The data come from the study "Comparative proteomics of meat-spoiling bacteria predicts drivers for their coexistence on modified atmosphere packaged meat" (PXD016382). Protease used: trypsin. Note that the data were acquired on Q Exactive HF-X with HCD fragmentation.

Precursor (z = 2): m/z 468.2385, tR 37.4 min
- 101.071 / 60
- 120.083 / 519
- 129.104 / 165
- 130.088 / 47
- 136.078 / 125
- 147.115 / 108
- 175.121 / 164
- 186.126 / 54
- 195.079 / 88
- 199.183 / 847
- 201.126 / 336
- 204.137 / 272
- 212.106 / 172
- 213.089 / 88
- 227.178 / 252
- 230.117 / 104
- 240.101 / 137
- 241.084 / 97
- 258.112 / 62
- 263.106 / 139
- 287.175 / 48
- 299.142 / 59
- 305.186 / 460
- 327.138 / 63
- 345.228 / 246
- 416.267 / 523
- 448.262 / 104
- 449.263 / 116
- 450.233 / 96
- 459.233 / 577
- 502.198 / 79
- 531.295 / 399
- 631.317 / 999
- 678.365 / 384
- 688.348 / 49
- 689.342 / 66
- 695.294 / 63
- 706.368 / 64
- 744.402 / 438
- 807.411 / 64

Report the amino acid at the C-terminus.
Arginine, i.e. R.

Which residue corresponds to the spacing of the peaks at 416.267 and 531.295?
A difference of 115.028 is observed; it matches aspartate (D), residue mass 115.027.

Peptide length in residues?
8 residues long.

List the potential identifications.
QEFDAGLR (confidence 0.99)

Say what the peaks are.
a1	101.071
F immonium	120.083
y1	175.121
a2	230.117
b2-H2O	240.101
b2-NH3	241.084
b2	258.112
y3	345.228
y4	416.267
parent-H2O 2+	459.233
b4-H2O	502.198
y5	531.295
y6	678.365
y7	807.411

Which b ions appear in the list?
b2.